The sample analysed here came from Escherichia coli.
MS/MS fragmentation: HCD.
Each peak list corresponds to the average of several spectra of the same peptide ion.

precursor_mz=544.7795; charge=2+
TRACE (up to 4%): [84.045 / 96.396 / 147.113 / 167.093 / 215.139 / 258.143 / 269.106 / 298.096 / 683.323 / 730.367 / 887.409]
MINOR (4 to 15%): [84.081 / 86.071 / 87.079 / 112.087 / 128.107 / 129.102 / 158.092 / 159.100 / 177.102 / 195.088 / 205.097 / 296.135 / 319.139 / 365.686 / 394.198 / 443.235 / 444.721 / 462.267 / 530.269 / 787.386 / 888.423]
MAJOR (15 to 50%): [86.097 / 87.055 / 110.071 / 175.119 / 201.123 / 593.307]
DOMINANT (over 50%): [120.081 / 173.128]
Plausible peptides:
* SITGHMSSIR | firm, 99%
Calculated monoisotopic mass: 1087.5444 Da; Matched intensity: 56%; Order taken from the database: S1-I2, S7-I9
Peaks accounted for: a2 at 173.128, imm(L/I) at 86.097, imm(H) at 110.071, y1 at 175.119, b2 at 201.123, y5 at 593.307, y6++ at 365.686, y4 at 462.267, int. TGH at 296.135, int. GH at 195.088, y8++ at 444.721, y1-NH3 at 158.092, imm(R-NH3) at 112.087, y7 at 787.386, y7++ at 394.198, int. HM at 269.106, y6 at 730.367, int. GH-CO at 167.093, int. IT at 215.139